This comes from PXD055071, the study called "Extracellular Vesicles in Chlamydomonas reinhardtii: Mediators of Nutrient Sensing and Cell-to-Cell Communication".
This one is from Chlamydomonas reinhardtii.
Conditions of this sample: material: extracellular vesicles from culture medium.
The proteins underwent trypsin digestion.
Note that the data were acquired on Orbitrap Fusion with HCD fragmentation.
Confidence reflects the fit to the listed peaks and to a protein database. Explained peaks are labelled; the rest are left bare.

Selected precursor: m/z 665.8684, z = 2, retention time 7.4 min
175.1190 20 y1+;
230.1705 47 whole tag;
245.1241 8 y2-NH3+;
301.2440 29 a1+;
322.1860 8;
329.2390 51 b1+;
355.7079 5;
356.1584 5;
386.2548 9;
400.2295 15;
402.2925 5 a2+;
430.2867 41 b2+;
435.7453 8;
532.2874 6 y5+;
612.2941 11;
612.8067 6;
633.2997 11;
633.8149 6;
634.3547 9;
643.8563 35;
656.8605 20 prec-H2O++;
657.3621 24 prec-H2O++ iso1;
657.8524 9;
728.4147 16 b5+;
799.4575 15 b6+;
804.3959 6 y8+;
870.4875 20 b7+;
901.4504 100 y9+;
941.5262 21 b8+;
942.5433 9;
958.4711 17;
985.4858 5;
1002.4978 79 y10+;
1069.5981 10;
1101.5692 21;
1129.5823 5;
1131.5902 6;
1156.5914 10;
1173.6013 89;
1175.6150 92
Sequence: (tmt)-VTPSNAAAQSR
Est. probability: 99%
Competing matches: n/a
Explained intensity: 56%
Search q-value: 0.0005
Source protein: Uncharacterized protein (CHLRE_09g387900v5, A0A2K3DDQ0)
Protein positions: 689-699
Precursor neutral mass: 1329.722 Da
Residues whose order the peaks leave open: S4-N5, Q9-S10